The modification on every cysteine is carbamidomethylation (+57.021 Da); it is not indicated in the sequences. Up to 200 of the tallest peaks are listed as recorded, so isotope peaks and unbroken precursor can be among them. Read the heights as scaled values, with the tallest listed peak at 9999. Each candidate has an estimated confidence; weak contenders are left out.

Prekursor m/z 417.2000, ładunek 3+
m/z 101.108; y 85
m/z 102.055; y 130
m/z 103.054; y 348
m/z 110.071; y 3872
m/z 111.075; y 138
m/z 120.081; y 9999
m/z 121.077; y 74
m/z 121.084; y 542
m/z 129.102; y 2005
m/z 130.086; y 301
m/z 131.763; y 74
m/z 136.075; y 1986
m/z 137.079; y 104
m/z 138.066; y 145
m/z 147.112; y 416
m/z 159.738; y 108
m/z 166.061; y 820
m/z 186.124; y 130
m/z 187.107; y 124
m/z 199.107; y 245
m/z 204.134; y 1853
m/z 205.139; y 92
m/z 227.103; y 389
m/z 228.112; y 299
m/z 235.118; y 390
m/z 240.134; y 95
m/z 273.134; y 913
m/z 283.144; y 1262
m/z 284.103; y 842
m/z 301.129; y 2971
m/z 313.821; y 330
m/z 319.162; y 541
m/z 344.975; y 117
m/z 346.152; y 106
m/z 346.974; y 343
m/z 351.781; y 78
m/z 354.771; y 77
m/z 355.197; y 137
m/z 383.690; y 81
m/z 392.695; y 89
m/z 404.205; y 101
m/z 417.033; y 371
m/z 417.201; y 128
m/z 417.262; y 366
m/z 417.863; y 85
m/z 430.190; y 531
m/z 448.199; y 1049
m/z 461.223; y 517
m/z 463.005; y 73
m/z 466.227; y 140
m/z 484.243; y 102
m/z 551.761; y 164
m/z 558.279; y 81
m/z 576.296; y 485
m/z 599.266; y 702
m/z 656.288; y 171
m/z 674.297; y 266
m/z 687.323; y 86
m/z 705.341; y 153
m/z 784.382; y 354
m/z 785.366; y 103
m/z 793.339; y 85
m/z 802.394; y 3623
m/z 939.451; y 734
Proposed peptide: FYHPEKEDGK
P(correct): 99%
Modified residues: none; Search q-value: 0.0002; Protein: Complement C3 (C3, P01024); Residues: 1492-1501; Organism: Homo sapiens
Peak identities: 101.108 -> imm. K; 102.055 -> imm. E; 110.071 -> imm. H; 111.075 -> imm. H iso1; 120.081 -> imm. F; 121.084 -> imm. F iso1; 129.102 -> y_1-H2O; 130.086 -> y_1-NH3; 136.075 -> imm. Y; 137.079 -> imm. Y iso1; 147.112 -> y_1; 186.124 -> y_2-H2O; 187.107 -> y_2-NH3; 199.107 -> internal PE-CO; 204.134 -> y_2; 205.139 -> y_2 iso1; 227.103 -> internal PE; 235.118 -> internal HP; 273.134 -> internal YH-CO; 283.144 -> a_2; 301.129 -> internal YH; 313.821 -> y_8^3; 319.162 -> y_3; 355.197 -> internal PEK; 392.695 -> b_6-H2O^2; 417.201 -> p^3; 430.190 -> b_3-H2O; 448.199 -> b_3; 461.223 -> y_8-H2O^2; 466.227 -> b_7^2; 484.243 -> internal PEKE; 551.761 -> y_9^2; 558.279 -> y_5-H2O; 576.296 -> y_5; 599.266 -> internal PEKED; 656.288 -> b_5-H2O; 674.297 -> b_5; 687.323 -> y_6-H2O; 705.341 -> y_6; 784.382 -> b_6-H2O; 785.366 -> b_6-NH3; 802.394 -> b_6; 939.451 -> y_8

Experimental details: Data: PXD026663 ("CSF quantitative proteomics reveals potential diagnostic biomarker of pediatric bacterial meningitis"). Source species: Homo sapiens. Conditions of this sample: material: cerebrospinal fluid. Cleaved with trypsin. MS instrument: Q Exactive. These are deconvoluted peaks, so an ion of higher charge, the precursor included, can appear at its 1+ m/z.